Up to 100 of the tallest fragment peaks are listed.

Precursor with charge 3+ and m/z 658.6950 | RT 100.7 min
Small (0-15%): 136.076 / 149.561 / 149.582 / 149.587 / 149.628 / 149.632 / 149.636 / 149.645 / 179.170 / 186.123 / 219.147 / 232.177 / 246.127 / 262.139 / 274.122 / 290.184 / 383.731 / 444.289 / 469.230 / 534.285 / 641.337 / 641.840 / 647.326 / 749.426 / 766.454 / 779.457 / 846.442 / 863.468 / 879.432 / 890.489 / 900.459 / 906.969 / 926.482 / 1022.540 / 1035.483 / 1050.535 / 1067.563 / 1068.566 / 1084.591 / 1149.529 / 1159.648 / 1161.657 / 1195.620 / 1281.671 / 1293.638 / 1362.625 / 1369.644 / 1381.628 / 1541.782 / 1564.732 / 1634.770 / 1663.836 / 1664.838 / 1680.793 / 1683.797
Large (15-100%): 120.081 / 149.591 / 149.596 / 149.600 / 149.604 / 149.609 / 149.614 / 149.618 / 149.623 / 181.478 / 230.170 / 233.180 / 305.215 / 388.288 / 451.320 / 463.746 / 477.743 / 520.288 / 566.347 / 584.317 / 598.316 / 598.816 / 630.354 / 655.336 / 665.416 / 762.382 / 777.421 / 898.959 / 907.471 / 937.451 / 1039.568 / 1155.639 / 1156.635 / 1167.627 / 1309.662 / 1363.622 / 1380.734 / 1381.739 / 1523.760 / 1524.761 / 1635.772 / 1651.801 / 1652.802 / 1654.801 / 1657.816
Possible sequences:
* (+304.21)-REGFC(+57.02)LQNVDK(+304.21), probability 99%
Chemical formula: C73[13C]14H142N20[15N]4O25S; Calculated mass: 1973.0650 Da; Matched intensity: 35%; Backbone bonds with an ion: 6 of 10; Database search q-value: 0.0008
Peaks accounted for:
- y1, 451.320
- y2, 566.347
- y3, 665.416
- y4, 779.457
- b5(2+), 477.743
- b6, 1067.563
- b6(2+), 534.285
- b7, 1195.620
- b7(2+), 598.316
- b8, 1309.662
- b8(2+), 655.336
- b10, 1523.760
- b10(2+), 762.382
- y5-NH3, 890.489
- b3-NH3, 630.354
- b4-NH3, 777.421
- b5-NH3, 937.451
- b5-NH3(2+), 469.230
- b6-NH3, 1050.535
- a6, 1039.568
- a7, 1167.627
- a8, 1281.671
- immonium F, 120.081
- tag ion, 305.215
- b7(2+) isotope, 598.816
- b6 isotope, 1068.566
- b10 isotope, 1524.761

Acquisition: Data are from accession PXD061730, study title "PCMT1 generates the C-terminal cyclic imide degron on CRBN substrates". Organisms in this study: Homo sapiens and Mus musculus. Enzyme: trypsin. Note that the data were acquired on Orbitrap Eclipse with HCD fragmentation.